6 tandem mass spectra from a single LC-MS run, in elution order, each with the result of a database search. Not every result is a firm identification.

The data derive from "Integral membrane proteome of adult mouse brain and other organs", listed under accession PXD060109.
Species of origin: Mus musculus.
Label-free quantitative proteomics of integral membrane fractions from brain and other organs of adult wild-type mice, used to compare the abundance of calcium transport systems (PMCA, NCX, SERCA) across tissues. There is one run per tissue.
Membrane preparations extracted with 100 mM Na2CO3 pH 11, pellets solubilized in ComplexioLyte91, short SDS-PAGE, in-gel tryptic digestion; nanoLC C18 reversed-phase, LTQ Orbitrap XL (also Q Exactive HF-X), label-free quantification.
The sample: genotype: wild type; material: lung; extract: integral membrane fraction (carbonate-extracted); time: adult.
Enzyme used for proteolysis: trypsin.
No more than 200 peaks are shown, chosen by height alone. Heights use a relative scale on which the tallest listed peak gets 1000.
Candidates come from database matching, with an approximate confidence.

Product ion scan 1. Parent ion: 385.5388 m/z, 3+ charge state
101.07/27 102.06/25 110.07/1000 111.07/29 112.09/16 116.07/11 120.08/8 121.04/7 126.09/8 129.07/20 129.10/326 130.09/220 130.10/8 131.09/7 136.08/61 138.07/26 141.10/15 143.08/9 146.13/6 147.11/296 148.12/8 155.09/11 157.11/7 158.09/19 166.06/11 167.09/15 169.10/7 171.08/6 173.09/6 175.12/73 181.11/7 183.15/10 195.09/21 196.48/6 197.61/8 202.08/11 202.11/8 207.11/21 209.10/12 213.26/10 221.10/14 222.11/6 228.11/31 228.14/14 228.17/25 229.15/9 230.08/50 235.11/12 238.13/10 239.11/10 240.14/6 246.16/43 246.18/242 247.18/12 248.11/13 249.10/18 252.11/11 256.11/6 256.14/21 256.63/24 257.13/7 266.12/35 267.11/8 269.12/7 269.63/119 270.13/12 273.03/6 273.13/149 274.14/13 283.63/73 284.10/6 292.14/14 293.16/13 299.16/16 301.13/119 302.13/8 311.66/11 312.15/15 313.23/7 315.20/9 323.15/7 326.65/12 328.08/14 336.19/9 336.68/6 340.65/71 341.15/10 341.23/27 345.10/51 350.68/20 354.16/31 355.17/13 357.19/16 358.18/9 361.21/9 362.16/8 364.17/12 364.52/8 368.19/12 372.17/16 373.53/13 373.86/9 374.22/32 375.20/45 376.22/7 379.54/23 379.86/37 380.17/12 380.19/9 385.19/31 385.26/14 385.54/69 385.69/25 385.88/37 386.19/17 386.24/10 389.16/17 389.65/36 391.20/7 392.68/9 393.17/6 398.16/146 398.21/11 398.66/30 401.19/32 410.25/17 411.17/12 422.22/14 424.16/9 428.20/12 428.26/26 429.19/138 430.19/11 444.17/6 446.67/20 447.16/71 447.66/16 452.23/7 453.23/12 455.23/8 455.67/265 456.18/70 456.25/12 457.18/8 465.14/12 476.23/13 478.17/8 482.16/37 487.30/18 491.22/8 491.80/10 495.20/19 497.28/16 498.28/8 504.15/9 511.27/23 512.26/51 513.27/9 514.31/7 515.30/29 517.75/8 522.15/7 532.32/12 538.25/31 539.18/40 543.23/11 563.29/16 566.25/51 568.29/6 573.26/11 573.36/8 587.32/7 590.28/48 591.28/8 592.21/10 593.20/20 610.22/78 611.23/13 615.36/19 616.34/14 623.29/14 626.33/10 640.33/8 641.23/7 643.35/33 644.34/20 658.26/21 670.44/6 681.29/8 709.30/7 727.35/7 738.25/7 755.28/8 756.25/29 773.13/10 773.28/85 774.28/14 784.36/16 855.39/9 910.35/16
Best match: RALSSQHQ[+0.9840]AR
Confidence: very likely
Lower-ranked matches: nothing close
Chemical formula: C46H79N19O16; Share of listed intensity explained: 28%
Peaks accounted for:
* 101.07 = imm. Q
* 110.07 = imm. H
* 111.07 = imm. H isotope
* 112.09 = imm. R-NH3
* 157.11 = y1-H2O
* 158.09 = y1-NH3
* 175.12 = y1
* 228.14 = b2
* 246.16 = y2
* 248.11 = y4-NH3²⁺
* 256.63 = y4²⁺
* 257.13 = y4²⁺ isotope
* 312.15 = y5-NH3²⁺
* 313.23 = a3
* 341.23 = b3
* 355.17 = y6-H2O²⁺
* 357.19 = y3-H2O
* 358.18 = y3-NH3
* 364.17 = y6²⁺
* 375.20 = y3
* 379.54 = precursor-H2O³⁺
* 379.86 = precursor-NH3³⁺
* 385.54 = precursor³⁺
* 410.25 = b4-H2O
* 428.26 = b4
* 455.23 = b8²⁺
* 487.30 = a5
* 497.28 = b5-H2O
* 498.28 = b5-H2O isotope
* 512.26 = y4
* 515.30 = b5
* 615.36 = a6
* 623.29 = y5-NH3
* 626.33 = b6-NH3
* 640.33 = y5
* 643.35 = b6
* 727.35 = y6

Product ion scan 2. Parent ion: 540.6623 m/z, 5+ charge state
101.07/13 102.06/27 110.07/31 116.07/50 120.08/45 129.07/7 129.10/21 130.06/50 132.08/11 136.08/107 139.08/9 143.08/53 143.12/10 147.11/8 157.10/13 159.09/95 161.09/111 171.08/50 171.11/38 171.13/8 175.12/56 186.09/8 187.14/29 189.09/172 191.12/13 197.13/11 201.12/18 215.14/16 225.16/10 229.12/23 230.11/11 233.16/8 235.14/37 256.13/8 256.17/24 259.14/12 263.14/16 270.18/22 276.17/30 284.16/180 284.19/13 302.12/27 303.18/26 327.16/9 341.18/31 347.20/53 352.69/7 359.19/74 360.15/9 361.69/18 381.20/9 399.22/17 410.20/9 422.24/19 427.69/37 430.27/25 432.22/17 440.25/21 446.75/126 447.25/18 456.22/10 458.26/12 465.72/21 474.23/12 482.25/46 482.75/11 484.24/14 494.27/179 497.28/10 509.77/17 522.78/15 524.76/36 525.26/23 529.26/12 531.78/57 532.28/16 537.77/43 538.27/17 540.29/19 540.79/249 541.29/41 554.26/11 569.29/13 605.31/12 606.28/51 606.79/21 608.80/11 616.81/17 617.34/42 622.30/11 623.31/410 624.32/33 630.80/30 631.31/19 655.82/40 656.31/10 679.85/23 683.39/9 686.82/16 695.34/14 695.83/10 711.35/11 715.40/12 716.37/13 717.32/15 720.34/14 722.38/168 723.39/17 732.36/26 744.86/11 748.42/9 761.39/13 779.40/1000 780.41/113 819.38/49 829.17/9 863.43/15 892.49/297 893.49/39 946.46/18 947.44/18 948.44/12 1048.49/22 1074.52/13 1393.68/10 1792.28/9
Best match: KRPDFASSGQWEVYTQSN[+0.9840]GKEQR
Confidence: near certain
Lower-ranked matches: nothing close
Chemical formula: C116H175N35O40; Share of listed intensity explained: 19%
Peaks accounted for:
* 101.07 = imm. Q
* 102.06 = imm. E
* 120.08 = imm. F
* 136.08 = imm. Y
* 159.09 = imm. W
* 175.12 = y1
* 303.18 = y2
* 410.20 = y7²⁺
* 432.22 = y3
* 465.72 = y8-NH3²⁺
* 474.23 = y8²⁺
* 497.28 = b4
* 524.76 = y9²⁺
* 525.26 = y9²⁺ isotope
* 529.26 = b10-NH3²⁺
* 537.77 = b10²⁺
* 538.27 = b10²⁺ isotope
* 606.28 = y10²⁺
* 606.79 = y10²⁺ isotope
* 617.34 = y5
* 622.30 = b11-NH3²⁺
* 630.80 = b11²⁺
* 631.31 = b11²⁺ isotope
* 655.82 = y11²⁺
* 656.31 = y11²⁺ isotope
* 686.82 = b12-NH3²⁺
* 695.34 = b12²⁺
* 695.83 = b12²⁺ isotope
* 711.35 = y12-H2O²⁺
* 715.40 = b6
* 720.34 = y12²⁺
* 732.36 = y6
* 744.86 = b13²⁺
* 819.38 = y7
* 946.46 = b9
* 947.44 = y8
* 948.44 = y8 isotope
* 1048.49 = y9
* 1074.52 = b10

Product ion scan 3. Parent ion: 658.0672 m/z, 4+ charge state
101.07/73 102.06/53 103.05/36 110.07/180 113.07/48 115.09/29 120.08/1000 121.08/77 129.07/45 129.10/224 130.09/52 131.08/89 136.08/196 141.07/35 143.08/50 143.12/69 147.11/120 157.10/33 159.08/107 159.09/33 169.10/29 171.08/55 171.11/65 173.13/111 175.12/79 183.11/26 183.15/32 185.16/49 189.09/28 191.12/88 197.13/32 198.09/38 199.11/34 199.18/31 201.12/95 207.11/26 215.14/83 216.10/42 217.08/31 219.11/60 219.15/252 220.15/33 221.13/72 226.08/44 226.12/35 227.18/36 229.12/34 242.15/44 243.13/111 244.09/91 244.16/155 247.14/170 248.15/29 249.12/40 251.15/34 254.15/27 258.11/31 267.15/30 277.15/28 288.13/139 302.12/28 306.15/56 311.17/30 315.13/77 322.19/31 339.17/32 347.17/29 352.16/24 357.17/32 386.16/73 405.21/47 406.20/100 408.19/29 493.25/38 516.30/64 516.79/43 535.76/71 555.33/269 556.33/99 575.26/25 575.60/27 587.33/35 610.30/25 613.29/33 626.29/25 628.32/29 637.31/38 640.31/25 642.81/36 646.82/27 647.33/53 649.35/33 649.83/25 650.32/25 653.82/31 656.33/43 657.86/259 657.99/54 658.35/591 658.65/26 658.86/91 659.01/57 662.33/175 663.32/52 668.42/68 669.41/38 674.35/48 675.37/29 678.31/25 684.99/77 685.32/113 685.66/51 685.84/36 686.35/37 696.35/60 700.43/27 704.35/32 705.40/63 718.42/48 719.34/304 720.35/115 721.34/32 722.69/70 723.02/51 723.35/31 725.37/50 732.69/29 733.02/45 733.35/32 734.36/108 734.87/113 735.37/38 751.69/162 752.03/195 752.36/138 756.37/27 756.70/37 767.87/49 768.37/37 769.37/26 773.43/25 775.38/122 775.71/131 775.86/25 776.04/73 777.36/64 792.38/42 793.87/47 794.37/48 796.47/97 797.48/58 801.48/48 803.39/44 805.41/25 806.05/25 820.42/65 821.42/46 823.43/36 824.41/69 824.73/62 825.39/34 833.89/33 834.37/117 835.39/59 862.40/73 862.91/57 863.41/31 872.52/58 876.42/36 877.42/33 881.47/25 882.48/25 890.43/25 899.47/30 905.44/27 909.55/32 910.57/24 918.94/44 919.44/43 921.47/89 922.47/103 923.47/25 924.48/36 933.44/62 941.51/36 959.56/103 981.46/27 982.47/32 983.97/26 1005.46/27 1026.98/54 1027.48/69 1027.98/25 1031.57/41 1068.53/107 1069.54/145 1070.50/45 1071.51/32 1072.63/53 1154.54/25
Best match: GTFASLSELHC[+57.0215]DKLH[+57.0215]VDPENFR
Confidence: toss-up
Lower-ranked matches: GTFASLSELHC[+57.0215]DKLHVD[+57.0215]PENFR (long shot); GTFASLSELHC[+57.0215]DKLHVDPE[+57.0215]NFR (long shot)
The peaks do not settle the modification site.
Peaks accounted for, taking the likeliest candidate:
* 102.06 = imm. E
* 110.07 = imm. H
* 120.08 = imm. F
* 121.08 = imm. F isotope
* 131.08 = a2
* 141.07 = b2-H2O
* 159.08 = b2
* 175.12 = y1
* 288.13 = b3-H2O
* 306.15 = b3
* 322.19 = y2
* 535.76 = y8²⁺
* 575.26 = y13³⁺
* 575.60 = y13³⁺ isotope
* 647.33 = y10-H2O²⁺
* 653.82 = precursor-NH3⁴⁺
* 656.33 = y10²⁺
* 662.33 = y5
* 663.32 = y5 isotope
* 684.99 = y16³⁺
* 685.32 = y16³⁺ isotope
* 685.66 = y16³⁺ 2nd isotope
* 722.69 = y17³⁺
* 751.69 = y18³⁺
* 752.03 = y18³⁺ isotope
* 752.36 = y18³⁺ 2nd isotope
* 775.38 = y19³⁺
* 775.71 = y19³⁺ isotope
* 776.04 = y19³⁺ 2nd isotope
* 777.36 = y6
* 793.87 = y12²⁺
* 794.37 = y12²⁺ isotope
* 824.41 = y20³⁺
* 862.40 = y13²⁺
* 862.91 = y13²⁺ isotope
* 863.41 = y13²⁺ 2nd isotope
* 876.42 = y7
* 877.42 = y7 isotope
* 918.94 = y14²⁺
* 919.44 = y14²⁺ isotope
* 1026.98 = y16²⁺
* 1027.48 = y16²⁺ isotope
* 1027.98 = y16²⁺ 2nd isotope
* 1070.50 = y8
* 1071.51 = y8 isotope
* 1154.54 = b20²⁺

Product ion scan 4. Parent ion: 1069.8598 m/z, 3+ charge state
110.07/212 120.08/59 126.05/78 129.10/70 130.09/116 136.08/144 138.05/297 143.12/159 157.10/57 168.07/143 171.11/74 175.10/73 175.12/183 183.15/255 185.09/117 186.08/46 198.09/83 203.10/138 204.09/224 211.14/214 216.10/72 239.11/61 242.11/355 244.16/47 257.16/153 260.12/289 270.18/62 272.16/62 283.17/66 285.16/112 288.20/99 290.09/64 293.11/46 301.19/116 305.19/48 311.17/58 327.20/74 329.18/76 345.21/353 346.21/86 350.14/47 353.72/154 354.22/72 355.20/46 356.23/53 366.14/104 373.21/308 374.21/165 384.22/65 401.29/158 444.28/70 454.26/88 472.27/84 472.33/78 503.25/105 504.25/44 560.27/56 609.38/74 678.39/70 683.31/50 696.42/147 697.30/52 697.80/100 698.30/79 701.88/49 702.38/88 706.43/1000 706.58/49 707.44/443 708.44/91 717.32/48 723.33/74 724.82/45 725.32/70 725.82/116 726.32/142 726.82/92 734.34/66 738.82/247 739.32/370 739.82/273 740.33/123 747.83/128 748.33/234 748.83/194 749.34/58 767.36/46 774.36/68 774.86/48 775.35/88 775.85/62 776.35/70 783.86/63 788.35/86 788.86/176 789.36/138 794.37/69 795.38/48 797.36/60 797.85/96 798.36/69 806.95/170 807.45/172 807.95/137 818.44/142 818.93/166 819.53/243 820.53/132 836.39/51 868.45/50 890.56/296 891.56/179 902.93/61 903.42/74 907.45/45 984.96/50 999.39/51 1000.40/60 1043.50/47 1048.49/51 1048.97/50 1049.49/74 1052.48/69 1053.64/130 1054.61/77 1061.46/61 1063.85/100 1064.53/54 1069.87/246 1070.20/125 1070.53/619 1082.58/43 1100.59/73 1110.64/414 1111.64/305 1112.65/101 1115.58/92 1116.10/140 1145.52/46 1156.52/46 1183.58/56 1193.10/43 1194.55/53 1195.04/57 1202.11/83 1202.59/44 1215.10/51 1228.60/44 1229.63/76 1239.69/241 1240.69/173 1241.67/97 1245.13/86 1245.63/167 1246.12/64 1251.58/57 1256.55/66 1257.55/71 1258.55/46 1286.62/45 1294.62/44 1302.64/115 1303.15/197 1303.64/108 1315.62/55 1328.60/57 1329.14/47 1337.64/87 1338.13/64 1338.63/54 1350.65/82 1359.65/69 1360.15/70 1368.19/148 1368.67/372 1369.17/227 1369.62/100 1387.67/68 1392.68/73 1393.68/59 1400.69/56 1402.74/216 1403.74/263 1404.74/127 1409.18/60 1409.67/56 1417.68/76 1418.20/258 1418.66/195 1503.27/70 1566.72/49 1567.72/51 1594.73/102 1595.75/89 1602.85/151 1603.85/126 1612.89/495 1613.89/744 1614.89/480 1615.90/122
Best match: TTGIVMDSGDGVTHTVPIYEGYALPHAILR and an aluminium ion in place of three protons (+23.958 Da), position not fixed by the fragments
Confidence: very likely
Lower-ranked matches: nothing close
Peaks accounted for:
* 110.07 = imm. H
* 129.10 = int. GV-CO
* 136.08 = imm. Y
* 143.12 = int. GI-CO
* 157.10 = int. GV
* 171.11 = int. GI
* 175.10 = a2
* 175.12 = y1
* 183.15 = int. PI-CO
* 185.09 = b2-H2O
* 203.10 = b2
* 211.14 = int. PI
* 239.11 = int. TH
* 242.11 = b3-H2O
* 260.12 = b3
* 270.18 = int. GIV
* 272.16 = int. TGI
* 288.20 = y2
* 293.11 = int. YE
* 305.19 = y5²⁺
* 345.21 = y6-NH3²⁺
* 350.14 = int. YEG
* 353.72 = y6²⁺
* 354.22 = y6²⁺ isotope
* 355.20 = b4-H2O
* 373.21 = b4
* 374.21 = int. PIY
* 401.29 = y3
* 444.28 = a5
* 454.26 = b5-H2O
* 472.27 = b5
* 472.33 = y4
* 503.25 = int. PIYE
* 504.25 = int. PIYE isotope
* 560.27 = int. PIYEG
* 609.38 = y5
* 701.88 = y12²⁺
* 706.43 = y6
* 707.44 = y6 isotope
* 708.44 = y6 2nd isotope
* 723.33 = int. PIYEGY
* 806.95 = y14²⁺
* 807.45 = y14²⁺ isotope
* 807.95 = y14²⁺ 2nd isotope
* 819.53 = y7
* 820.53 = y7 isotope
* 890.56 = y8
* 891.56 = y8 isotope
* 903.42 = b18²⁺
* 984.96 = b19²⁺
* 1049.49 = b20²⁺
* 1053.64 = y9
* 1063.85 = precursor-H2O³⁺
* 1110.64 = y10
* 1111.64 = y10 isotope
* 1112.65 = y10 2nd isotope
* 1193.10 = y22-H2O²⁺
* 1202.11 = y22²⁺
* 1239.69 = y11
* 1240.69 = y11 isotope
* 1245.63 = y23²⁺
* 1251.58 = b24²⁺
* 1294.62 = y24-NH3²⁺
* 1359.65 = b26-H2O²⁺
* 1360.15 = b26-H2O²⁺ isotope
* 1368.67 = y25²⁺
* 1369.17 = y25²⁺ isotope
* 1402.74 = y12
* 1403.74 = y12 isotope
* 1404.74 = y12 2nd isotope
* 1409.18 = y26-H2O²⁺
* 1409.67 = y26-H2O²⁺ isotope
* 1418.20 = y26²⁺
* 1503.27 = y28²⁺
* 1612.89 = y14
* 1613.89 = y14 isotope
* 1614.89 = y14 2nd isotope
* 1615.90 = y14 3rd isotope

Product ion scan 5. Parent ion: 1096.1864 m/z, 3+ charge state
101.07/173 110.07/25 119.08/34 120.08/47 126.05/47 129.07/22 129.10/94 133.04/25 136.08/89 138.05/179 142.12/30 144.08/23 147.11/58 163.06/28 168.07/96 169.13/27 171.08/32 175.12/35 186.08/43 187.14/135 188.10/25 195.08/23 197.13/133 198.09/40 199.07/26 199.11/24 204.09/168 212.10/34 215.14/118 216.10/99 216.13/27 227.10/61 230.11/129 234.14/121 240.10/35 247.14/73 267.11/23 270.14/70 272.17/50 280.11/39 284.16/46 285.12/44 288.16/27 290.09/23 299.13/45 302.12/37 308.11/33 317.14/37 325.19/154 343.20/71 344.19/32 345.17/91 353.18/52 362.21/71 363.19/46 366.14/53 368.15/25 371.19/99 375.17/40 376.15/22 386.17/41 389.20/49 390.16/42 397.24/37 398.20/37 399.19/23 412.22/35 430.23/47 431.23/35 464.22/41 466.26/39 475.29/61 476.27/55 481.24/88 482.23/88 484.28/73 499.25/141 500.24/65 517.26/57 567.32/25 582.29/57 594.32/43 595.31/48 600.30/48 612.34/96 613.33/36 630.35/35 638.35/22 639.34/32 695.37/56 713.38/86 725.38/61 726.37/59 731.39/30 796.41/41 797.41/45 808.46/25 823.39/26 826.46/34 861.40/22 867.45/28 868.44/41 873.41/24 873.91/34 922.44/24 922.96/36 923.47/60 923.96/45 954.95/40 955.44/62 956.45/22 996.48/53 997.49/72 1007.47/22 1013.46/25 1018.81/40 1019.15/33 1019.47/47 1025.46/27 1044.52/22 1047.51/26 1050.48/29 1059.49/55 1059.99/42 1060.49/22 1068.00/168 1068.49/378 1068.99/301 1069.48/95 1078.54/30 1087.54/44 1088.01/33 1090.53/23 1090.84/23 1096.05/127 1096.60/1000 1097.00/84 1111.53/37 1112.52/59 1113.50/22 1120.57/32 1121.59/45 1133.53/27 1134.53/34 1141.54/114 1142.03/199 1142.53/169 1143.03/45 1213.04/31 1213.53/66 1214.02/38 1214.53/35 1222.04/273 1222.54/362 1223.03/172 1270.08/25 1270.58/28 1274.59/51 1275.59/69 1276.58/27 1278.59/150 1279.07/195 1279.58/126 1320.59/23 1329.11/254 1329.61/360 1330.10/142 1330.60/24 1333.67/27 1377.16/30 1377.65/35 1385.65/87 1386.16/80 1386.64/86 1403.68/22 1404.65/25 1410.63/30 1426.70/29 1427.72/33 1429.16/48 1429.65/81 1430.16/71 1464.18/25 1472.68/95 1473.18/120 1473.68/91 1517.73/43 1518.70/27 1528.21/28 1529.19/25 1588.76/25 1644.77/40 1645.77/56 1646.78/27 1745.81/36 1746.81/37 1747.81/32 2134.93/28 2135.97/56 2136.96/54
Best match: ITQSSLTIC[+57.0215]FPEYTGANKYDEAASYIQ[+0.9840]SK
Confidence: toss-up
Lower-ranked matches: ITQSSLTIC[+57.0215]FPEYTGAN[+0.9840]KYDEAASYIQSK (toss-up)
The peaks do not settle the modification site.
Peaks accounted for, taking the likeliest candidate:
* 101.07 = imm. Q
* 120.08 = imm. F
* 129.07 = int. GA
* 129.10 = y1-H2O
* 133.04 = imm. C(cam)
* 136.08 = imm. Y
* 147.11 = y1
* 187.14 = a2
* 188.10 = int. QS-CO
* 197.13 = b2-H2O
* 198.09 = int. QS-H2O
* 199.11 = int. PE-CO
* 212.10 = int. TQ-H2O
* 215.14 = b2
* 216.10 = int. QS
* 216.13 = y2-H2O
* 227.10 = int. PE
* 230.11 = int. TQ
* 234.14 = y2
* 270.14 = int. SSL-H2O
* 280.11 = int. C[+57.0215]F-CO
* 288.16 = int. SSL
* 299.13 = int. TQS-H2O
* 308.11 = int. C[+57.0215]F
* 317.14 = int. TQS
* 325.19 = b3-H2O
* 343.20 = b3
* 345.17 = y3-H2O
* 363.19 = y3
* 375.17 = int. TIC[+57.0215]
* 389.20 = int. SSLT
* 390.16 = int. PEY
* 412.22 = b4-H2O
* 430.23 = b4
* 476.27 = y4
* 499.25 = y9²⁺
* 500.24 = b5-NH3
* 517.26 = b5
* 612.34 = b6-H2O
* 613.33 = b6-H2O isotope
* 630.35 = b6
* 639.34 = y5
* 713.38 = b7-H2O
* 726.37 = y6
* 731.39 = b7
* 797.41 = y7
* 823.39 = y15²⁺
* 826.46 = b8-H2O
* 868.44 = y8
* 873.91 = y16²⁺
* 955.44 = y17²⁺
* 997.49 = y9
* 1059.49 = y19-H2O²⁺
* 1059.99 = y19-H2O²⁺ isotope
* 1060.49 = y19-H2O²⁺ 2nd isotope
* 1068.49 = y19²⁺
* 1068.99 = y19²⁺ isotope
* 1088.01 = b19²⁺
* 1112.52 = y10
* 1133.53 = y20-NH3²⁺
* 1142.03 = y20²⁺
* 1142.53 = y20²⁺ isotope
* 1143.03 = y20²⁺ 2nd isotope
* 1213.04 = y21-H2O²⁺
* 1213.53 = y21-NH3²⁺
* 1222.04 = y21²⁺
* 1222.54 = y21²⁺ isotope
* 1223.03 = y21²⁺ 2nd isotope
* 1270.08 = y22-NH3²⁺
* 1270.58 = y22-NH3²⁺ isotope
* 1275.59 = y11
* 1278.59 = y22²⁺
* 1320.59 = y23-NH3²⁺
* 1329.11 = y23²⁺
* 1329.61 = y23²⁺ isotope
* 1330.10 = y23²⁺ 2nd isotope
* 1330.60 = y23²⁺ 3rd isotope
* 1377.16 = y24-NH3²⁺
* 1377.65 = y24-NH3²⁺ isotope
* 1385.65 = y24²⁺
* 1386.16 = y24²⁺ isotope
* 1403.68 = y12
* 1429.16 = y25²⁺
* 1429.65 = y25²⁺ isotope
* 1430.16 = y25²⁺ 2nd isotope
* 1464.18 = y26-NH3²⁺
* 1472.68 = y26²⁺
* 1473.18 = y26²⁺ isotope
* 1473.68 = y26²⁺ 2nd isotope
* 1517.73 = y13
* 1518.70 = b27-NH3²⁺
* 1528.21 = y27-NH3²⁺
* 1588.76 = y14
* 1645.77 = y15
* 1646.78 = y15 isotope
* 2135.97 = y19
* 2136.96 = y19 isotope

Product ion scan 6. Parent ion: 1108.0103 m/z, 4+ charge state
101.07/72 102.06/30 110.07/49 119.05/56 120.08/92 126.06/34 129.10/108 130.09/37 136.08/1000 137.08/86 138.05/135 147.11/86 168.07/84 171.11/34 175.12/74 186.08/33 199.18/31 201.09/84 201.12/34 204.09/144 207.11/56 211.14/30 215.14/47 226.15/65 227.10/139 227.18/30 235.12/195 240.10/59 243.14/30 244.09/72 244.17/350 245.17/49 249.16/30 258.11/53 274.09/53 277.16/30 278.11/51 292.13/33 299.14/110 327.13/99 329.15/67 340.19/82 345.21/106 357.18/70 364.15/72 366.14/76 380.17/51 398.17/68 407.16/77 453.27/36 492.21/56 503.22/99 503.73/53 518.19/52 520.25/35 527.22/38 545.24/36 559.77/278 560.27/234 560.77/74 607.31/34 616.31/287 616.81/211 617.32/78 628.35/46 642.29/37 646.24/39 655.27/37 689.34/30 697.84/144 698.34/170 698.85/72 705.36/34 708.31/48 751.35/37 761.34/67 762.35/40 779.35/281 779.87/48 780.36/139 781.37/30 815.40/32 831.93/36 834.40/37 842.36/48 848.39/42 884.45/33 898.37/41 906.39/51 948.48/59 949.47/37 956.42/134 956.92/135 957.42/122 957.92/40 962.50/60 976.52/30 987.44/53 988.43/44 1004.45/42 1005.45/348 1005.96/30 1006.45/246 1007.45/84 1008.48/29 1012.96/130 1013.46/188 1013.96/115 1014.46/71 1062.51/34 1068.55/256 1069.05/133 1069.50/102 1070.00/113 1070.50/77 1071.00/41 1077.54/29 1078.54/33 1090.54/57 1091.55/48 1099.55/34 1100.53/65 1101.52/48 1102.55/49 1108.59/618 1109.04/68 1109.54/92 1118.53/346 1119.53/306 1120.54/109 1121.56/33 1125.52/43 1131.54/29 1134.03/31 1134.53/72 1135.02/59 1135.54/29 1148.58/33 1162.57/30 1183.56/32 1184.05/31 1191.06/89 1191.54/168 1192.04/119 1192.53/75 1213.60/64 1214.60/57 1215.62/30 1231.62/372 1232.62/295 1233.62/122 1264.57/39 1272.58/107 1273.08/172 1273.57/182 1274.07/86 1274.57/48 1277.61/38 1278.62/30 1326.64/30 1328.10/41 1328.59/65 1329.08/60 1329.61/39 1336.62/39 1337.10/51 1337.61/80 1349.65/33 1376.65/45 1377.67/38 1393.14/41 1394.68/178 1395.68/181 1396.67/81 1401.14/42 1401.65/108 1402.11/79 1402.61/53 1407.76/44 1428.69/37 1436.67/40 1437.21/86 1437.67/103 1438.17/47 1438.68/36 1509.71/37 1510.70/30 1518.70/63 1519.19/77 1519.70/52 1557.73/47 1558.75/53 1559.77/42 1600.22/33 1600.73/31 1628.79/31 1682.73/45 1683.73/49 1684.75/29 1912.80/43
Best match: HPYFYAPELLYYAEQYNEILTQC[+71.0371]C[+57.0215]AEADKESC[+57.0215]LTPK
Confidence: likely
Lower-ranked matches: nothing close
Peaks accounted for:
* 101.07 = imm. Q
* 102.06 = imm. E
* 110.07 = imm. H
* 120.08 = imm. F
* 129.10 = y1-H2O
* 130.09 = y1-NH3
* 136.08 = imm. Y
* 137.08 = imm. Y isotope
* 147.11 = y1
* 199.18 = int. LL-CO
* 201.09 = int. AE
* 215.14 = int. LT
* 226.15 = y2-H2O
* 227.10 = int. PE
* 227.18 = int. LL
* 235.12 = b2
* 240.10 = int. EQ-H2O
* 243.14 = int. EL
* 244.09 = int. NE
* 244.17 = y2
* 245.17 = y2 isotope
* 249.16 = int. LY-CO
* 258.11 = int. EQ
* 277.16 = int. LY
* 278.11 = int. YN
* 292.13 = int. QY
* 299.14 = int. YY-CO
* 327.13 = int. YY
* 329.15 = int. AEQ
* 340.19 = int. PEL
* 345.21 = y3
* 357.18 = int. NEI
* 364.15 = int. YAE
* 380.17 = b3-H2O
* 398.17 = int. YYA
* 407.16 = int. YNE
* 453.27 = int. PELL
* 492.21 = int. YAEQ
* 503.22 = b8²⁺
* 503.73 = b8²⁺ isotope
* 527.22 = int. YYAE
* 545.24 = b4
* 559.77 = b9²⁺
* 560.27 = b9²⁺ isotope
* 560.77 = b9²⁺ 2nd isotope
* 607.31 = b10-H2O²⁺
* 616.31 = b10²⁺
* 616.81 = b10²⁺ isotope
* 617.32 = b10²⁺ 2nd isotope
* 642.29 = int. PYFYA
* 697.84 = b11²⁺
* 698.34 = b11²⁺ isotope
* 698.85 = b11²⁺ 2nd isotope
* 705.36 = y6
* 708.31 = b5
* 761.34 = b6-H2O
* 762.35 = b6-H2O isotope
* 779.35 = b6
* 780.36 = b6 isotope
* 834.40 = y7
* 956.42 = y16²⁺
* 956.92 = y16²⁺ isotope
* 957.42 = y16²⁺ 2nd isotope
* 957.92 = y16²⁺ 3rd isotope
* 962.50 = y8
* 987.44 = b8-H2O
* 1004.45 = y17-NH3²⁺
* 1005.45 = b8
* 1006.45 = b8 isotope
* 1007.45 = b8 2nd isotope
* 1012.96 = y17²⁺
* 1013.46 = y17²⁺ isotope
* 1013.96 = y17²⁺ 2nd isotope
* 1014.46 = y17²⁺ 3rd isotope
* 1069.50 = y18²⁺
* 1070.00 = y18²⁺ isotope
* 1070.50 = y18²⁺ 2nd isotope
* 1071.00 = y18²⁺ 3rd isotope
* 1077.54 = y9
* 1078.54 = y9 isotope
* 1090.54 = a9
* 1091.55 = a9 isotope
* 1100.53 = b9-H2O
* 1101.52 = b9-H2O isotope
* 1118.53 = b9
* 1119.53 = b9 isotope
* 1120.54 = b9 2nd isotope
* 1125.52 = y19-NH3²⁺
* 1131.54 = y10-NH3
* 1134.03 = y19²⁺
* 1134.53 = y19²⁺ isotope
* 1148.58 = y10
* 1191.06 = y20²⁺
* 1213.60 = b10-H2O
* 1214.60 = b10-H2O isotope
* 1231.62 = b10
* 1232.62 = b10 isotope
* 1233.62 = b10 2nd isotope
* 1272.58 = y21²⁺
* 1273.08 = y21²⁺ isotope
* 1273.57 = y21²⁺ 2nd isotope
* 1274.07 = y21²⁺ 3rd isotope
* 1277.61 = y11
* 1278.62 = y11 isotope
* 1328.10 = y22-NH3²⁺
* 1328.59 = y22-NH3²⁺ isotope
* 1336.62 = y22²⁺
* 1376.65 = b11-H2O
* 1377.67 = b11-H2O isotope
* 1394.68 = b11
* 1395.68 = b11 isotope
* 1396.67 = b11 2nd isotope
* 1401.14 = y23²⁺
* 1401.65 = y23²⁺ isotope
* 1436.67 = y24²⁺
* 1557.73 = b12
* 1558.75 = b12 isotope
* 1628.79 = b13
* 1682.73 = y14
* 1683.73 = y14 isotope
* 1684.75 = y14 2nd isotope